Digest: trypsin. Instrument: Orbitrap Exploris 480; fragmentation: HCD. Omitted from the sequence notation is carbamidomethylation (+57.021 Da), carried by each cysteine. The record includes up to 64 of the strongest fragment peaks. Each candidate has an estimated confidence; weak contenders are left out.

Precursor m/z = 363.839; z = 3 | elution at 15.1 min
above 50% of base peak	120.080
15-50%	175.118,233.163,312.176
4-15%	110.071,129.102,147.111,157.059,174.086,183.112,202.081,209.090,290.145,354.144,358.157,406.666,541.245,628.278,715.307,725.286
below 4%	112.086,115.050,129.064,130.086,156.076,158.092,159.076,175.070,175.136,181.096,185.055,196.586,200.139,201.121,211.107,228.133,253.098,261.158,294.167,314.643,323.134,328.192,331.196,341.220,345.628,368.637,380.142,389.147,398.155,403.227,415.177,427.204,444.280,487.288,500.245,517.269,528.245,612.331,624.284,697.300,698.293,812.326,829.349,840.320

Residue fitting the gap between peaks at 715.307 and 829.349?
Observed difference: 114.042. Matching residue: asparagine (N). Residue mass: 114.043.

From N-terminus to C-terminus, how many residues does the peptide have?
It contains 9 residues.

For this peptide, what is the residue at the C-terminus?
Arginine, i.e. R.

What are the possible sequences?
FLNSSNDHR, 0.99

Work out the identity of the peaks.
y1 +R 175.118; y2 +H 312.176; y3 +D 427.204; y4 +N 541.245; y5 +S 628.278; y5²⁺ 314.643; y6 +S 715.307; y6²⁺ 358.157; y7 +N 829.349; y7²⁺ 415.177; b2 +FL 261.158; y1-NH3 158.092; y2-H2O 294.167; y6-H2O 697.300; y7-NH3 812.326; y7-NH3²⁺ 406.666; a2 233.163; internal-SS-H2O 157.059; internal-NS-CO 174.086; internal-SS 175.070; internal-LN-CO 200.139; internal-NS 202.081; internal-LN 228.133; H immonium 110.071; R-NH3 immonium 112.086; F immonium 120.080

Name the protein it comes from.
Activating signal cointegrator 1 complex subunit 3 (ASCC3, Q8N3C0), residues 294 to 302.

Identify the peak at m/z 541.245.
m/z 541.245 is due to y4, that is, the last 4 residues (NDHR), charge 1+.

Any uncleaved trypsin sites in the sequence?
No.

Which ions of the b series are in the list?
b2.